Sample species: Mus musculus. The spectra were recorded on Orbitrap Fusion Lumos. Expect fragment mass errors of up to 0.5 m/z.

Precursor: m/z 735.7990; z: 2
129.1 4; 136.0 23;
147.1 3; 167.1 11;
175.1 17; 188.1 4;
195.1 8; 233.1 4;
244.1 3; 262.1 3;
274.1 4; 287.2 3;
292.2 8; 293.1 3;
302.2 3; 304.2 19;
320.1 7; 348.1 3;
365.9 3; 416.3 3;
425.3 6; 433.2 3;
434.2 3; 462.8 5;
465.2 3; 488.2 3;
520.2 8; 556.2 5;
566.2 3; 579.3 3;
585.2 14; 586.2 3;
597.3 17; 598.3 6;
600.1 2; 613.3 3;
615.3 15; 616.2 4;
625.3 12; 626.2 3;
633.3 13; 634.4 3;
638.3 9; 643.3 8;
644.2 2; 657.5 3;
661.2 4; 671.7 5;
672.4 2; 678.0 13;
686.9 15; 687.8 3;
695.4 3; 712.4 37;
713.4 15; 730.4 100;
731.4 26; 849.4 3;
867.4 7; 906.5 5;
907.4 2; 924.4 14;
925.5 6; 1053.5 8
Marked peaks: y1 +R 175.1; y2 +E 304.2; y3 +E 433.2; y4 +S 520.2; y5 +L 633.3; y6 +P 730.4; y7 +H 867.4; y7++ 434.2; y8 +G 924.4; y8++ 462.8; y9 +E 1053.5; y2-NH3 287.2; y5-H2O 615.3; y6-H2O 712.4; y7-H2O 849.4; y8-H2O 906.5; b3-H3PO4 320.1; precursor-H3PO4++ 686.9; immonium Y 136.0; y5 isotope 634.4; y6-H2O isotope 713.4; y6 isotope 731.4; y8 isotope 925.5
Hits:
- SS[Phospho]YEGHPLSEER 0.50
- S[Phospho]SYEGHPLSEER 0.45
Protein match: Secretogranin-1 (Chgb, P16014); Observed mass: 1469.583 Da